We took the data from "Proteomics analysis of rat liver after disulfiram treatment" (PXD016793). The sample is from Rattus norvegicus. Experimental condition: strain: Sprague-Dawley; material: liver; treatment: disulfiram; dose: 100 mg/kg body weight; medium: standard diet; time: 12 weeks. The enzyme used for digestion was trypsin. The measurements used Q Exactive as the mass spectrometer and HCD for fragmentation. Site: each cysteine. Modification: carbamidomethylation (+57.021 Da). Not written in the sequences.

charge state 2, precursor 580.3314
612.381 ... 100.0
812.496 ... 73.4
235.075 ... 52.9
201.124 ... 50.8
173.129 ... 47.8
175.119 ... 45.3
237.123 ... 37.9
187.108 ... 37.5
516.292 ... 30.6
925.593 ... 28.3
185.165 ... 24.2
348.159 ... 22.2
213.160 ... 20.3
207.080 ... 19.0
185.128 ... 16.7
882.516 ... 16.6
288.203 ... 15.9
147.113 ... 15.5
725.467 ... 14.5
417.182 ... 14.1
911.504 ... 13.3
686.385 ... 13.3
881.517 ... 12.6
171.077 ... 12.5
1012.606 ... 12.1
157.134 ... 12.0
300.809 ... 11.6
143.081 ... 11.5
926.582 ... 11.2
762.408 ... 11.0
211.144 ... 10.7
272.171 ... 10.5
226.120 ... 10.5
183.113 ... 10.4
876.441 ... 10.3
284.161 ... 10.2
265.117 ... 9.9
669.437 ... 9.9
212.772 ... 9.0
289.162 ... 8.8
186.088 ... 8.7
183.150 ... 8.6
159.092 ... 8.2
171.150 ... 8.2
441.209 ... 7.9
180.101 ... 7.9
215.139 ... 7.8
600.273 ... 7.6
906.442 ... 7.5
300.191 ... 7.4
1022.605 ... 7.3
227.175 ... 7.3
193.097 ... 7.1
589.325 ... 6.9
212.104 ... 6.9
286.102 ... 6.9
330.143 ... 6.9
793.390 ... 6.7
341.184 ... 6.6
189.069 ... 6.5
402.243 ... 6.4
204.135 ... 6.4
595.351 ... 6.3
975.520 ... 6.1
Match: M[+15.9949]SLSLPLINR
Match probability: 99%
PTMs: oxidation on M1; Monoisotopic mass: 1158.6431 Da; Precursor mass error: +4.5 ppm; Intensity explained: 39%; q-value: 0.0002; Organism: Rattus norvegicus; Measured neutral mass: 1158.648 Da; Order not shown by the fragments: P6-L7
Fragment matches:
| m/z | ion |
|---|---|
| 171.08 | b2-CH4SO+ |
| 175.12 | y1+ |
| 207.08 | a2+ |
| 235.08 | b2+ |
| 284.16 | b3-CH4SO+ |
| 289.16 | y2+ |
| 348.16 | b3+ |
| 402.24 | y3+ |
| 417.18 | b4-H2O+ |
| 595.35 | y5-NH3+ |
| 612.38 | y5+ |
| 725.47 | y6+ |
| 812.50 | y7+ |
| 925.59 | y8+ |
| 1012.61 | y9+ |